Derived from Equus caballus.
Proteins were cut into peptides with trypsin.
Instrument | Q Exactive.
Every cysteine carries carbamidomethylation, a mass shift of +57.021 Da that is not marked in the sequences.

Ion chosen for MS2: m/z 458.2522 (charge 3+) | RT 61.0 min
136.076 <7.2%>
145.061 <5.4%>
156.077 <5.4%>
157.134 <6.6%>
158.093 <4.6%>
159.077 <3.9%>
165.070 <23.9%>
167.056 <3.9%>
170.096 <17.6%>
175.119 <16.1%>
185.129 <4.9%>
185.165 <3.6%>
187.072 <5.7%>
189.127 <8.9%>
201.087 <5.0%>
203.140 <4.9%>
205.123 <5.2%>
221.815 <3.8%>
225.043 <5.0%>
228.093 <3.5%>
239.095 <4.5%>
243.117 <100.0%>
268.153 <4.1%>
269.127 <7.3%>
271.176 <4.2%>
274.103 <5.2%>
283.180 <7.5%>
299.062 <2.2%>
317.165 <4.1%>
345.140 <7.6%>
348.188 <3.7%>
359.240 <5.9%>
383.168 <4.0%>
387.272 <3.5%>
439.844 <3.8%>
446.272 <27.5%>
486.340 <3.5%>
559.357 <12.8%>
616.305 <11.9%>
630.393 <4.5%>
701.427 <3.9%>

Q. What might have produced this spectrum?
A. SGEAIVDAALSALR [0.99]

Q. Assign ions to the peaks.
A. 145.061 (b(2)), 158.093 (y(1)-NH3), 175.119 (y(1)), 271.176 (y(2)-NH3), 274.103 (b(3)), 345.140 (b(4)), 359.240 (y(3)), 446.272 (y(4)), 559.357 (y(5)), 630.393 (y(6)), 701.427 (y(7))

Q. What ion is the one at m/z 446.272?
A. The peak at m/z 446.272 is y(4): the last 4 residues (SALR), charge 1+.

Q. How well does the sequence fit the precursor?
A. Error in ppm: -0.7 (calculated m/z 458.2525).